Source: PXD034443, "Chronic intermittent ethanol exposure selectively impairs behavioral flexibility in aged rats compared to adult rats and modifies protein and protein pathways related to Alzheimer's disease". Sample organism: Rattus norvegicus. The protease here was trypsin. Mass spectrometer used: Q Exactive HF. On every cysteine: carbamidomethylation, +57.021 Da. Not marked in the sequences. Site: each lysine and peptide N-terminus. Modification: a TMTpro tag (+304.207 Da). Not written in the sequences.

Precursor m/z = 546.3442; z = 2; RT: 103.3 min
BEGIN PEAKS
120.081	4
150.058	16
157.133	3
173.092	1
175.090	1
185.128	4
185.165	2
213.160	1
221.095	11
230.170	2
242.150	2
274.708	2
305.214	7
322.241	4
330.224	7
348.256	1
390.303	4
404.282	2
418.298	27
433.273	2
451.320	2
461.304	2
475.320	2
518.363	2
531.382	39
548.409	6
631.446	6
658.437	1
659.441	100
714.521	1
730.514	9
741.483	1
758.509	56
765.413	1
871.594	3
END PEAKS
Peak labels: y1 (150.058), y2 (221.095), b1 (418.298), b2 (531.382), b3 (659.441), b4 (758.509), b5 (871.594), b4-NH3 (741.483), a1 (390.303), a3 (631.446), a4 (730.514), IA-CO internal (157.133), IA internal (185.128), VI-CO internal (185.165), VI internal (213.160), LQ internal (242.150), intact tag (305.214)
Leading candidate: LLQVIAM (prob. 0.99)
Formula: C44[13C]7H91N9[15N]2O12S
Monoisotopic mass: 1090.6745 Da
Error: -0.6 ppm
Share of listed intensity explained: 87%
Cleavages seen: 6 of 6
Precursor neutral mass: 1090.674 Da
Termini: one end was not made by the enzyme
Stretches of unproven order: none